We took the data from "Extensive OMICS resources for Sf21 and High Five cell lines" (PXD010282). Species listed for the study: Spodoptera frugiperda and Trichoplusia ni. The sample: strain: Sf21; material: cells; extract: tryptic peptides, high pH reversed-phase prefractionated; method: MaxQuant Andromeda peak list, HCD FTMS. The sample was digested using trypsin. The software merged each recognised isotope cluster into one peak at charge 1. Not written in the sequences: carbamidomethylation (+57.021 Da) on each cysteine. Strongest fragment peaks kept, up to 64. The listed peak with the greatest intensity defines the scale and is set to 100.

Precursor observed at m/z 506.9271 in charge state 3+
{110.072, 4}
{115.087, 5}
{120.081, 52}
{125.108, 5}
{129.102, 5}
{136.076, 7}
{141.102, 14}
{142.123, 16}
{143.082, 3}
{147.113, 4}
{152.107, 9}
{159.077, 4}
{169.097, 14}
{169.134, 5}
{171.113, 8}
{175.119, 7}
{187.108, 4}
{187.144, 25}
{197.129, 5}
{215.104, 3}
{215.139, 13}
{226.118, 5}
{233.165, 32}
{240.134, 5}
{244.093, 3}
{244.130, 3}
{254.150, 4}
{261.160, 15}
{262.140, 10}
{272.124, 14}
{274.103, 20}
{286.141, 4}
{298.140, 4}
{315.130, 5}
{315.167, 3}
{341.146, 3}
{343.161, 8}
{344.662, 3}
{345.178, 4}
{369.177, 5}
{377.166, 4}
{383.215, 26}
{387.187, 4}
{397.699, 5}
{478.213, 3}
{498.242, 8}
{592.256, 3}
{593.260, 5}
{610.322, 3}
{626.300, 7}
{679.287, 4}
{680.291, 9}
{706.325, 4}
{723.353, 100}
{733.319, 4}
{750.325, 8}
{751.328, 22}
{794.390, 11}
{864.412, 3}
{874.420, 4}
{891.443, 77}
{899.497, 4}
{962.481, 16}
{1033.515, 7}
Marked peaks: 175.119 -> y1+, 383.215 -> y3+, 498.242 -> y4+, 626.300 -> y5+, 723.353 -> y6+, 794.390 -> y7+, 397.699 -> y7++, 891.443 -> y8+, 962.481 -> y9+, 1033.515 -> y10+, 215.139 -> b2+, 387.187 -> b4+, 706.325 -> y6-NH3+, 874.420 -> y8-NH3+, 197.129 -> b2-H2O+, 254.150 -> b3-H2O+, 369.177 -> b4-H2O+, 610.322 -> b7-H2O+, 187.144 -> a2+, 115.087 -> int(AA-CO), 141.102 -> int(AP-CO), 143.082 -> int(AA), 159.077 -> int(TG), 169.097 -> int(AP), 171.113 -> int(VA), 187.108 -> int(DV-CO), 215.104 -> int(DV), 226.118 -> int(PQ), 240.134 -> int(AAP), 244.093 -> int(QD), 272.124 -> int(GDV), 274.103 -> int(TGD), 286.141 -> int(DVA), 341.146 -> int(PQD), 343.161 -> int(GDVA), 110.072 -> Imm-H
Assignment: LTGDVAAPAPQDHAR
Estimated probability: 99%
Modified residues: none
Formula: C64H103N21O22
Monoisotopic mass: 1517.7587 Da
Precursor error: +0.5 ppm
Intensity explained: 65%
Backbone bonds with an ion: 11 of 14
Neutral mass: 1517.759 Da
Order taken from the database: L1-T2, G3-D4, H13-A14